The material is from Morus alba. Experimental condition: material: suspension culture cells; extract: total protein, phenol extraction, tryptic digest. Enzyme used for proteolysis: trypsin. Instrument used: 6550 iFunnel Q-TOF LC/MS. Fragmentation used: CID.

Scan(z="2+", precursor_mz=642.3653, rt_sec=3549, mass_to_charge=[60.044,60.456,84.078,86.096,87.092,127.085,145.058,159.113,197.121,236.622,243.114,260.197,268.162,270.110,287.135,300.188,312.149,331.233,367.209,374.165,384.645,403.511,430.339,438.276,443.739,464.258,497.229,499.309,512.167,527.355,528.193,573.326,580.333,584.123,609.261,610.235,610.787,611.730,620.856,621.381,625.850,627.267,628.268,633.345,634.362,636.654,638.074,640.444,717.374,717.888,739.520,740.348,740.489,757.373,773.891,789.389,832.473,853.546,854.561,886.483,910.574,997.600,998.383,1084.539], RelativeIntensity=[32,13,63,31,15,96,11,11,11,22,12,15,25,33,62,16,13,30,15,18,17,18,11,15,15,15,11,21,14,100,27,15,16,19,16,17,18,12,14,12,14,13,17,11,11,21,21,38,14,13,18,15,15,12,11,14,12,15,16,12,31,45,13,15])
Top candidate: DK[+43.0058]SGNVLPVALK - 0.90
Mods: carbamylation on K2
Theoretical neutral mass: 1282.7245 Da
Precursor error: -6.6 ppm
Intensity explained: 39%
Cleavages seen: 8 of 11
Neutral mass: 1282.716 Da
Order taken from the database: D1-K2, P8-V9, L11-K12
Labelled peaks: immonium S (60.044), immonium L/I (86.096), y2 (260.197), b2-NH3 (270.110), b2 (287.135), y3 (331.233), b3 (374.165), y10++ (499.309), y5 (527.355), b6-NH3 (627.267), y6 (640.444), y7 (739.520), b7-NH3 (740.348), b7 (757.373), y8 (853.546), y9 (910.574), y10 (997.600)